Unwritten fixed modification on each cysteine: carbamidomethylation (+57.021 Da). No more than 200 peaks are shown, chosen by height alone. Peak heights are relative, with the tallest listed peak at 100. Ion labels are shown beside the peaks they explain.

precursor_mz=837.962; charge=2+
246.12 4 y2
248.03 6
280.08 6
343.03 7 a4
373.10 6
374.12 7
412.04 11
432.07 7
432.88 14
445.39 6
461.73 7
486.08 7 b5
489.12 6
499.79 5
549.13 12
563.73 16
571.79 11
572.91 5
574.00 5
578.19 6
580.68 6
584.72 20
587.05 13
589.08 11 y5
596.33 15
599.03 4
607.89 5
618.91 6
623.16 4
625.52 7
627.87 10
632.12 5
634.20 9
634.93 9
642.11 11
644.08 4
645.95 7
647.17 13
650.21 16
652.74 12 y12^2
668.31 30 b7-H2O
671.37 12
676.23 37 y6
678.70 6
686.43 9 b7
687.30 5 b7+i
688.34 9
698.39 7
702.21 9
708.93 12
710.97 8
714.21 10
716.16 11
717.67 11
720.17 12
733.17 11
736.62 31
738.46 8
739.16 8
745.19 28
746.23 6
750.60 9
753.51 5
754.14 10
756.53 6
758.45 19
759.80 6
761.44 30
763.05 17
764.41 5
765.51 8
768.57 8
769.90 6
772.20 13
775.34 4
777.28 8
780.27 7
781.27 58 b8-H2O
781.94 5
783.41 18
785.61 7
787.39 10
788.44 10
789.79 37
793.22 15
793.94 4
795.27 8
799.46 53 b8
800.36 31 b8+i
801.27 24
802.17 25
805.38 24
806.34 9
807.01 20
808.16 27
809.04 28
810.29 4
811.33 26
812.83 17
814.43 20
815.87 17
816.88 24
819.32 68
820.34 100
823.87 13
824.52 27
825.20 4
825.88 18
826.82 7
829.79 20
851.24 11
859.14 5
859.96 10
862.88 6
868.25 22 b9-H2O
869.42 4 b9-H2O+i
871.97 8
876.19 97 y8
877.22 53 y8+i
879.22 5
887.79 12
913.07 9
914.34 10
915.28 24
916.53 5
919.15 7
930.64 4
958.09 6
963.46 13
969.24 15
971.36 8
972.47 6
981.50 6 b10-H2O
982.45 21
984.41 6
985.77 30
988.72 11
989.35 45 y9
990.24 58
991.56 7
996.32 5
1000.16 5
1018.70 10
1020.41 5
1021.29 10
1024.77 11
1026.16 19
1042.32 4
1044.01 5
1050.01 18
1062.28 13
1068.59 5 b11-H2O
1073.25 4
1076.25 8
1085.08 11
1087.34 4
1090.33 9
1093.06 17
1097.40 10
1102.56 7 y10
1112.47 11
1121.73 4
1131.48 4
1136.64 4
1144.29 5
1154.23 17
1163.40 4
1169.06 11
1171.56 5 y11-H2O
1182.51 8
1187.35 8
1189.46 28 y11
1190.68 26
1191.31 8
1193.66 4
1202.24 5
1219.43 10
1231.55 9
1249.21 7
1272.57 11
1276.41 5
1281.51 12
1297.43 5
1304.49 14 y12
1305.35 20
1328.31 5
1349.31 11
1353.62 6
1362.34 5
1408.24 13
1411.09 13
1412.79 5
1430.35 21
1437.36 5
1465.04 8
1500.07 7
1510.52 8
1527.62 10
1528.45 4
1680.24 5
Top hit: VGTLDSLLSLSDDLVK, almost certain, 99%
Monoisotopic mass: 1673.9087 Da | Matched intensity: 21% | Bonds covered: 8 of 15 | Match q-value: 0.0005 | Protein match: V-type proton ATPase subunit C (KP509_20G066700, A0A8T2SJE8) | Observed mass: 1673.909 Da | Order not shown by the fragments: V1-L4, S9-L10, D12-L14, V15-K16

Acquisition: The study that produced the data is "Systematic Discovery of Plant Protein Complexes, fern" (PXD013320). The sample analysed here came from Ceratopteris richardii. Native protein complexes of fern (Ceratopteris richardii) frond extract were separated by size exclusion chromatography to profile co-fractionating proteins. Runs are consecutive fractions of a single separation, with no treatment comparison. Experimental condition: run type: fraction series; material: frond extract; extract: native extract, size exclusion chromatography. Digestion of the proteins employed trypsin. Spectra from Orbitrap Fusion. The fragment scans are low resolution (about ±0.5 m/z).